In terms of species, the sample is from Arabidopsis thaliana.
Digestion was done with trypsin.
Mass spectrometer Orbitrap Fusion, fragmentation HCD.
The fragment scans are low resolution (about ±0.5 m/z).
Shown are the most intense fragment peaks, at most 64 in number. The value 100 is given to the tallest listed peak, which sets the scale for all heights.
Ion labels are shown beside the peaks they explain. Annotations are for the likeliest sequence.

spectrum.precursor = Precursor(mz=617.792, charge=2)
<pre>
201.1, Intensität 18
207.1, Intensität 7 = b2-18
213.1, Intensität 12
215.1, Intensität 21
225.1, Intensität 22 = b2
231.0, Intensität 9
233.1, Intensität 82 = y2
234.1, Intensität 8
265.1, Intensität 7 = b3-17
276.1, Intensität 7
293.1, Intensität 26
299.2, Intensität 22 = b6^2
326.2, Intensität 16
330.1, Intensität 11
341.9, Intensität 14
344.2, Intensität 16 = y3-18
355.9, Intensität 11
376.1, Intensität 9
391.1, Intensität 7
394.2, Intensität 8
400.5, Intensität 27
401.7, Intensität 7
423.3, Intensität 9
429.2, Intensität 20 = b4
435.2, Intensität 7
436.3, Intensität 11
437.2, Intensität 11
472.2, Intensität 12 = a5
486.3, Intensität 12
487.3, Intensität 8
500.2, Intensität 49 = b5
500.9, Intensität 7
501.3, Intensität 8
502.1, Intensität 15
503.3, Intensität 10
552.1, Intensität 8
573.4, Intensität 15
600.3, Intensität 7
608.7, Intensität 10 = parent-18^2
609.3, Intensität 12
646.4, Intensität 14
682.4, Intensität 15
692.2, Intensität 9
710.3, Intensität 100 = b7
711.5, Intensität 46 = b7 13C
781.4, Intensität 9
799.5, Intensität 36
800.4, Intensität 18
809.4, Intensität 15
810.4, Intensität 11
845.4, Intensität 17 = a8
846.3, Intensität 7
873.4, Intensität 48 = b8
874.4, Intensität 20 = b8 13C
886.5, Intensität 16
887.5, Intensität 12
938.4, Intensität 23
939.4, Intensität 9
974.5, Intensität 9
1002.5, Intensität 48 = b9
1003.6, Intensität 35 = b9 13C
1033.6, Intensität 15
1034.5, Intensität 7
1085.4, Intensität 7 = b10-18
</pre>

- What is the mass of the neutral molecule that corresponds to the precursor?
  1233.569 Da, obtained as 2 × (m/z − 1.00728).

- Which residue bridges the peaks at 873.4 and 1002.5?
  The match is glutamate (E): gap 129.1, residue mass 129.0.

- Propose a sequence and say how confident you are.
  SHGM(ox)APLYETL (0.99)

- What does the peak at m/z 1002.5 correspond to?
  m/z 1002.5 is assigned as b9, that is, the first 9 residues (SHGMAPLYE), charge 1+.

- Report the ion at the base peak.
  The identity of the m/z 710.3 peak is b7: the first 7 residues (SHGMAPL), charge 1+.

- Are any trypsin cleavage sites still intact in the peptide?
  Count: 0.